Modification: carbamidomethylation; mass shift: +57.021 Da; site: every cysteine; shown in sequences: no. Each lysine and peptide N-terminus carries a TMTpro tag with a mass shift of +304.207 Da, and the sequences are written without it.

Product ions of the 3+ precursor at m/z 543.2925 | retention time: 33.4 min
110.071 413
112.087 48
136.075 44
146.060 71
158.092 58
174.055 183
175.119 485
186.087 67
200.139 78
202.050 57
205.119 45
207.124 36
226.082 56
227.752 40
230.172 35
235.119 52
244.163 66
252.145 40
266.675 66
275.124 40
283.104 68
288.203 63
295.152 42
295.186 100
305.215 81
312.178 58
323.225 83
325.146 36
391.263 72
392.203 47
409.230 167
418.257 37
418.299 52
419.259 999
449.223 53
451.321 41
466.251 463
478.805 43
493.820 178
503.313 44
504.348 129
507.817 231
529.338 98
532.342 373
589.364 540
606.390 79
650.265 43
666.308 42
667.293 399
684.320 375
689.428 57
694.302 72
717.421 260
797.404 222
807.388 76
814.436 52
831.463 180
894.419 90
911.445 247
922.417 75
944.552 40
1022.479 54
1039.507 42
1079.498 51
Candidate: NLGQNLW[Dioxidation]GPHR
Match probability: 0.90
Mods: dioxidation on W7
Elemental formula: C65[13C]7H111N21[15N]2O20
Precursor mass error: +0.3 ppm
Intensity explained: 74%
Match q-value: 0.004
Protein: Protein RCC2 (RCC2, Q9P258)
Location: 131-141
Peak assignments: 110.071 immonium H | 112.087 immonium R-NH3 | 158.092 y1-NH3 | 175.119 y1 | 186.087 internal-GQ | 205.119 y3 2+ | 207.124 internal-PH-CO | 235.119 internal-PH | 295.152 y2-NH3 | 305.215 intact tag | 312.178 y2 | 391.263 a1 | 392.203 y3-NH3 | 409.230 y3 | 419.259 b1 | 449.223 y4-NH3 | 466.251 y4 | 504.348 a2 | 532.342 b2 | 589.364 b3 | 667.293 y5-NH3 | 684.320 y5 | 689.428 a4 | 717.421 b4 | 797.404 y6 | 814.436 b5-NH3 | 831.463 b5 | 894.419 y7-NH3 | 911.445 y7 | 944.552 b6 | 1022.479 y8-NH3 | 1039.507 y8 | 1079.498 y9-NH3

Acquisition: In terms of species, the sample is from Homo sapiens. Sample details: material: cells. Digestion enzyme: trypsin. For these spectra the fragmentation method was HCD.